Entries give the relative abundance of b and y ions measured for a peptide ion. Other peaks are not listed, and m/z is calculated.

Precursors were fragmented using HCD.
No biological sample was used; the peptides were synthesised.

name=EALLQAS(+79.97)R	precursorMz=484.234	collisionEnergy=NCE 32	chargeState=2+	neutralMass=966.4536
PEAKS
201.087 ... 10000 "b2+"
654.297 ... 4399 "y5+"
314.171 ... 3701 "b3+"
175.119 ... 2700 "y1+"
541.213 ... 1500 "y4+"
767.381 ... 1300 "y6+"
413.154 ... 900 "y3+"
327.652 ... 700 "y5++"
342.117 ... 700 "y2+"
271.110 ... 400 "y4++"
384.194 ... 300 "y6++"
$$$$

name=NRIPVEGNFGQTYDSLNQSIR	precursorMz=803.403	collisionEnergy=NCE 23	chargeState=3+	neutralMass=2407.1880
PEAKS
932.480 ... 10000 "y8+"
1095.543 ... 7046 "y9+"
617.337 ... 5566 "y5+"
657.333 ... 5566 "b12++"
1196.591 ... 5454 "y10+"
817.453 ... 5342 "y7+"
880.464 ... 5342 "b8+"
384.235 ... 5000 "b3+"
709.399 ... 3296 "b6+"
514.270 ... 3181 "b9++"
580.357 ... 3069 "b5+"
1027.532 ... 3069 "b9+"
375.235 ... 2842 "y3+"
606.810 ... 2500 "b11++"
1084.553 ... 2273 "b10+"
1212.612 ... 2273 "b11+"
730.421 ... 2159 "y6+"
175.119 ... 2046 "y1+"
542.780 ... 1932 "b10++"
503.294 ... 1818 "y4+"
1381.671 ... 1818 "y12+"
598.799 ... 1704 "y10++"
440.735 ... 1591 "b8++"
271.151 ... 1364 "b2+"
1012.987 ... 1364 "y18++"
766.421 ... 1136 "b7+"
288.203 ... 1023 "y2+"
738.865 ... 1023 "b13++"
839.895 ... 1023 "b15++"
548.275 ... 909 "y9++"
1313.660 ... 909 "b12+"
764.873 ... 795 "y13++"
796.379 ... 795 "b14++"
1324.649 ... 795 "y11+"
1017.487 ... 682 "b18++"
691.339 ... 568 "y12++"
662.828 ... 454 "y11++"
896.437 ... 454 "b16++"
953.458 ... 454 "b17++"
850.405 ... 341 "y15++"
1061.003 ... 341 "b19++"
383.714 ... 227 "b7++"
409.230 ... 227 "y7++"
481.288 ... 227 "b4+"
821.895 ... 227 "y14++"
914.927 ... 227 "y16++"
1069.529 ... 227 "y19++"
355.203 ... 114 "b6++"
466.743 ... 114 "y8++"
1117.545 ... 114 "b20++"
1476.723 ... 114 "b13+"
$$$$

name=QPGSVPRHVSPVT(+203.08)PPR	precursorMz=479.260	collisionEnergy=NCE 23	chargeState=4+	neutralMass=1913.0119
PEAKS
479.764 ... 10000 "b9++"
369.224 ... 8701 "y3+"
478.756 ... 6802 "y7++"
528.290 ... 2700 "y8++"
523.281 ... 1500 "b10++"
621.341 ... 1200 "b12++"
175.119 ... 600 "y1+"
185.116 ... 600 "y3++"
272.172 ... 500 "y2+"
548.290 ... 400 "b14+++"
$$$$

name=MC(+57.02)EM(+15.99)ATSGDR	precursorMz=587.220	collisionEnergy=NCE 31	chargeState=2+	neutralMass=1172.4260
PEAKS
882.362 ... 10000 "y8+"
606.284 ... 6699 "y6+"
292.078 ... 6499 "b2+"
521.700 ... 6201 "y9++"
535.247 ... 5298 "y5+"
753.320 ... 5298 "y7+"
434.199 ... 3799 "y4+"
1042.393 ... 3101 "y9+"
421.121 ... 2700 "b3+"
175.119 ... 1700 "y1+"
347.167 ... 1300 "y3+"
568.156 ... 900 "b4+"
441.685 ... 400 "y8++"
639.194 ... 400 "b5+"
377.163 ... 300 "y7++"
290.146 ... 200 "y2+"
740.241 ... 200 "b6+"
$$$$

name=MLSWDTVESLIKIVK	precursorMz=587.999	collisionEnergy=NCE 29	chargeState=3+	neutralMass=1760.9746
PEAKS
759.432 ... 10000 "y13++"
815.974 ... 2600 "y14++"
245.132 ... 2500 "b2+"
929.603 ... 1899 "y8+"
622.877 ... 1801 "y11++"
715.916 ... 1801 "y12++"
800.560 ... 1300 "y7+"
1244.746 ... 1000 "y11+"
147.113 ... 900 "y1+"
565.363 ... 800 "y10++"
487.360 ... 700 "y4+"
246.181 ... 600 "y2+"
600.444 ... 600 "y5+"
1028.671 ... 600 "y9+"
1129.719 ... 600 "y10+"
332.164 ... 500 "b3+"
359.265 ... 400 "y3+"
713.528 ... 300 "y6+"
400.784 ... 200 "y7++"
465.305 ... 200 "y8++"
514.839 ... 200 "y9++"
$$$$

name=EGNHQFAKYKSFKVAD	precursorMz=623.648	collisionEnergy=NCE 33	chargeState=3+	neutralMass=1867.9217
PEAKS
205.082 ... 10000 "y2+"
666.346 ... 5601 "y6+"
579.314 ... 5098 "y5+"
794.441 ... 4600 "y7+"
134.045 ... 4399 "y1+"
784.337 ... 3999 "b7+"
719.349 ... 3301 "b12++"
566.232 ... 3000 "b5+"
957.504 ... 2900 "y8+"
784.915 ... 2700 "y13++"
783.397 ... 2600 "b13++"
187.071 ... 2400 "b2+"
432.245 ... 2400 "y4+"
716.385 ... 2400 "y12++"
438.173 ... 2000 "b4+"
479.256 ... 2000 "y8++"
397.724 ... 1899 "y7++"
602.299 ... 1899 "b10++"
912.432 ... 1899 "b8+"
713.300 ... 1801 "b6+"
832.931 ... 1700 "b14++"
578.822 ... 1500 "y10++"
543.303 ... 1100 "y9++"
$$$$

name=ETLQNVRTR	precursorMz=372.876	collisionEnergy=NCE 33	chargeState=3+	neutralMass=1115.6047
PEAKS
387.222 ... 10000 "y6++"
443.764 ... 6802 "y7++"
323.193 ... 3701 "y5++"
175.119 ... 2300 "y1+"
494.288 ... 1300 "y8++"
276.167 ... 1200 "y2+"
266.172 ... 800 "y4++"
432.268 ... 400 "y3+"
645.379 ... 300 "y5+"
216.638 ... 200 "y3++"
773.438 ... 100 "y6+"
$$$$

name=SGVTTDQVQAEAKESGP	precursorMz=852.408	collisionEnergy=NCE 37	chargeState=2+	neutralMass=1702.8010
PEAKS
517.262 ... 10000 "y5+"
173.092 ... 9199 "y2+"
116.071 ... 8999 "y1+"
244.129 ... 7700 "b3+"
588.299 ... 7100 "y6+"
345.177 ... 6602 "b4+"
788.378 ... 5400 "y8+"
717.341 ... 3000 "y7+"
916.437 ... 2300 "y9+"
689.310 ... 2100 "b7+"
561.251 ... 1899 "b6+"
145.061 ... 1700 "b2+"
260.124 ... 1600 "y3+"
1015.505 ... 1600 "y10+"
389.167 ... 1100 "y4+"
1258.591 ... 800 "y12+"
1187.554 ... 600 "b12+"
1359.639 ... 500 "y13+"
658.328 ... 400 "b13++"
1444.691 ... 400 "b14+"
$$$$

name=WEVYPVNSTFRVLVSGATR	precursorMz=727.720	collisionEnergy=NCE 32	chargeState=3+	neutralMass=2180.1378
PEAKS
802.449 ... 10000 "y15++"
933.515 ... 5498 "y17++"
883.981 ... 5200 "y16++"
316.129 ... 3701 "b2+"
998.037 ... 1899 "y18++"
415.198 ... 1200 "b3+"
704.389 ... 500 "y13++"
175.119 ... 400 "y1+"
753.923 ... 300 "y14++"
491.257 ... 200 "y5+"
590.326 ... 200 "y6+"
647.367 ... 200 "y12++"
703.410 ... 200 "y7+"
603.851 ... 100 "y11++"
$$$$

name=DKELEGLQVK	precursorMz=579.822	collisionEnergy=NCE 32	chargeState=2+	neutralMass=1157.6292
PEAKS
915.515 ... 10000 "y8+"
786.472 ... 9199 "y7+"
673.388 ... 6201 "y6+"
544.345 ... 6001 "y5+"
373.172 ... 5298 "b3+"
244.129 ... 5000 "b2+"
522.308 ... 4099 "y9++"
147.113 ... 2800 "y1+"
246.181 ... 2100 "y2+"
374.240 ... 1801 "y3+"
486.256 ... 1700 "b4+"
913.463 ... 1000 "b8+"
615.298 ... 900 "b5+"
785.404 ... 900 "b7+"
487.324 ... 600 "y4+"
458.261 ... 500 "y8++"
672.320 ... 500 "b6+"
1012.531 ... 400 "b9+"
393.206 ... 200 "b7++"
457.235 ... 100 "b8++"
$$$$